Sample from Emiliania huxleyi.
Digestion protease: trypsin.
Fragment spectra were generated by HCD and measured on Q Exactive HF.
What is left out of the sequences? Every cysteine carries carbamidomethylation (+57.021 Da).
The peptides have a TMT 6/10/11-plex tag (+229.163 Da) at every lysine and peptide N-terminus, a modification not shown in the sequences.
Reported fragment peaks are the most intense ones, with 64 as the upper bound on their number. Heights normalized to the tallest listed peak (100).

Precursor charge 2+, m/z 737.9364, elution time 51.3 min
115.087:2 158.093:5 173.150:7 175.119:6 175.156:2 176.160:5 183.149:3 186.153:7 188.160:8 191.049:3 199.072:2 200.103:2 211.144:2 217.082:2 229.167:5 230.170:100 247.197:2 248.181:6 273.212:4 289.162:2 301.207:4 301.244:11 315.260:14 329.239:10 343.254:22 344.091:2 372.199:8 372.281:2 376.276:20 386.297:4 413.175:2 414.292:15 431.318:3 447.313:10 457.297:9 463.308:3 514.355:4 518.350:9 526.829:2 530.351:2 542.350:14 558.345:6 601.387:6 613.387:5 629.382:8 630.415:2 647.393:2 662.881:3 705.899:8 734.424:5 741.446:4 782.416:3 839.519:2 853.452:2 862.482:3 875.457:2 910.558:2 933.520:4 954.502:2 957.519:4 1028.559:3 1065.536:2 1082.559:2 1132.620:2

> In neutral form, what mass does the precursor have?
Neutral mass = 2 × (m/z − 1.00728) = 1473.858 Da.

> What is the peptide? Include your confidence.
LAQAQSEAAK
Chance of being right: 99%
Close rivals: none in contention

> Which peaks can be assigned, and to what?
tag ion = 230.170 | a1 = 315.260 | b1 = 343.254 | y1 = 376.276 | a2 = 386.297 | b2 = 414.292 | y2 = 447.313 | a3 = 514.355 | y3 = 518.350 | b3 = 542.350 | b4 = 613.387 | y4-H2O = 629.382 | y4 = 647.393 | y5 = 734.424 | b5 = 741.446 | y6 = 862.482 | y7 = 933.520 | b7 = 957.519 | b8 = 1028.559 | b9-NH3 = 1082.559 | y9 = 1132.620

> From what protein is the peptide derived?
RNA helicase (EHUX00137_LOCUS38351, A0A7S3WXA2), residues 357 to 366 (other genes whose proteins hold it: 1).